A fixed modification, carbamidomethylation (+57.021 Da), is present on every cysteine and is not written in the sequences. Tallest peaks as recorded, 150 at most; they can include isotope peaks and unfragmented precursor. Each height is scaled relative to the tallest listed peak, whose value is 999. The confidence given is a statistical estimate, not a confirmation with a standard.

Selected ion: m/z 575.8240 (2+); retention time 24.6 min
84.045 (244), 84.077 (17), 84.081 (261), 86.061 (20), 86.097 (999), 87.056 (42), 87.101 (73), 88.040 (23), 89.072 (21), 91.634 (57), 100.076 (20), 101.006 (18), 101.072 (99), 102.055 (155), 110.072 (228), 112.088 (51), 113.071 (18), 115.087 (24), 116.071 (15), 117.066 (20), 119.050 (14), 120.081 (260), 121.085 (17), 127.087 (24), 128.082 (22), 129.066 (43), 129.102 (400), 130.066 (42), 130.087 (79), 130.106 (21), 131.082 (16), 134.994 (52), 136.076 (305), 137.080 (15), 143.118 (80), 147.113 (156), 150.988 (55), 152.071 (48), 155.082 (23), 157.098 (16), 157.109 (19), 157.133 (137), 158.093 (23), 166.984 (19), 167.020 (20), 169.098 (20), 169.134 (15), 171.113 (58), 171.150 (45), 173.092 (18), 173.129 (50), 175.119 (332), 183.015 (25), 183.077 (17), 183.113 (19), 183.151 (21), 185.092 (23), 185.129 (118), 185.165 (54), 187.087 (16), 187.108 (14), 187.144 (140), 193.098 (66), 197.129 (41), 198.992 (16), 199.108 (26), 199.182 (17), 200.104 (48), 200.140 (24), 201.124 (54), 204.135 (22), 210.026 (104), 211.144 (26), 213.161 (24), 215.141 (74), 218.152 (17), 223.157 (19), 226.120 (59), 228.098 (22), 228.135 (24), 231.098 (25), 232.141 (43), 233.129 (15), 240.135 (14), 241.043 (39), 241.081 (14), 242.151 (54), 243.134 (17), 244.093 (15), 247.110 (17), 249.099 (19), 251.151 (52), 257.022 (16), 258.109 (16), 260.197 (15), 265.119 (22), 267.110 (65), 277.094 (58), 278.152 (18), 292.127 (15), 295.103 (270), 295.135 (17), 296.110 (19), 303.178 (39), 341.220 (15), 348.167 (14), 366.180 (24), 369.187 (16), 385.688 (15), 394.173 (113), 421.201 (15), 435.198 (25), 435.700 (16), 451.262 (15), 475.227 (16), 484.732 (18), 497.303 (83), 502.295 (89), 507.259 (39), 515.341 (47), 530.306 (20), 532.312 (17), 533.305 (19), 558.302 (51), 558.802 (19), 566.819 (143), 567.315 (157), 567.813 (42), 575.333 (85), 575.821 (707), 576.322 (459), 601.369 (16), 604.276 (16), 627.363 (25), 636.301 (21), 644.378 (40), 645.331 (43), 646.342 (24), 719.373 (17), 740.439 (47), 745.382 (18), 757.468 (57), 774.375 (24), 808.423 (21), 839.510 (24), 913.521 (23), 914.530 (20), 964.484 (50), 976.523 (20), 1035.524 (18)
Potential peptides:
1. (fo)-EHVIEALRR, probability 80%
2. anything else, probability 20%
Peak identities: 175.119 y1; 515.341 y4; 644.378 y5; 757.468 y6; 497.303 y8++; 295.103 b2; 394.173 b3; 507.259 b4; 636.301 b5; 976.523 b8; 157.109 y1-H2O; 158.093 y1-NH3; 627.363 y5-NH3; 740.439 y6-NH3; 839.510 y7-NH3; 277.094 b2-H2O; 267.110 a2; 366.180 a3; 566.819 prec-H2O++; 575.821 prec++; 84.045 E-H2O immonium; 86.097 L/I immonium; 102.055 E immonium; 110.072 H immonium; 112.088 R-NH3 immonium; 87.101 L/I immonium M+1; 296.110 b2 M+1; 576.322 prec++ M+1

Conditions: The sample was sourced from Mus musculus. Recorded for this sample: strain: RAW264.7; material: macrophage cell line whole-cell lysate; time: 20 minutes; extract: anti-Gpr54 immunoprecipitation, on-bead tryptic digest. Proteolytic enzyme: trypsin. Spectra were acquired by HCD fragmentation; the instrument was Q Exactive.